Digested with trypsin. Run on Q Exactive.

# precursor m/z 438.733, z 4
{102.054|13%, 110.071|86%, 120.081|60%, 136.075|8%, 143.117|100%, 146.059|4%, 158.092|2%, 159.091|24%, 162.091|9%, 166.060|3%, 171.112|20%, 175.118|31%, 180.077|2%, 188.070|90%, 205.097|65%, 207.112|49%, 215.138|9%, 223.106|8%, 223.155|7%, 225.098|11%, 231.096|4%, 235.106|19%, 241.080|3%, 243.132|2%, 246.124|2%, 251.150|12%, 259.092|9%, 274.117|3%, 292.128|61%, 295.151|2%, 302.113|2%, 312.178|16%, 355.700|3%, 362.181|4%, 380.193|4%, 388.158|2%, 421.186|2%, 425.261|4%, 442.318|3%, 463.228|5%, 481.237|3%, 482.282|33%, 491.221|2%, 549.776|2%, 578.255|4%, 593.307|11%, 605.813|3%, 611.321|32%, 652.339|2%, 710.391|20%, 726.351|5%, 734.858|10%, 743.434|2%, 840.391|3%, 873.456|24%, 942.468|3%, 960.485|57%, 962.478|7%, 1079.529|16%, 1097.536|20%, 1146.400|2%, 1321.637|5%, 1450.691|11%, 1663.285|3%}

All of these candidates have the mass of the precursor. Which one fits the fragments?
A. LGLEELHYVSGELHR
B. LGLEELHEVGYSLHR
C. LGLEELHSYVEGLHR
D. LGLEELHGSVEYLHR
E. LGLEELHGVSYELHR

Candidate C.

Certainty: firm
Labelled peaks:
imm E 102.054
imm H 110.071
imm Y 136.075
a2 143.117
y1-NH3 158.092
b2 171.112
y1 175.118
int. LE-CO 215.138
int. LH-CO 223.155
int. HS 225.098
int. EE-CO 231.096
int. EE-H2O 241.080
int. LE 243.132
int. LH 251.150
int. EE 259.092
y2-NH3 295.151
y2 312.178
y6++ 355.700
int. ELH-H2O 362.181
int. ELH 380.193
int. HSY 388.158
y3 425.261
y4 482.282
y5-H2O 593.307
y10++ 605.813
y5 611.321
y6 710.391
y12-NH3++ 726.351
y12++ 734.858
y7 873.456
y8-H2O 942.468
y8 960.485
y9-H2O 1079.529
y9 1097.536
y12-H2O 1450.691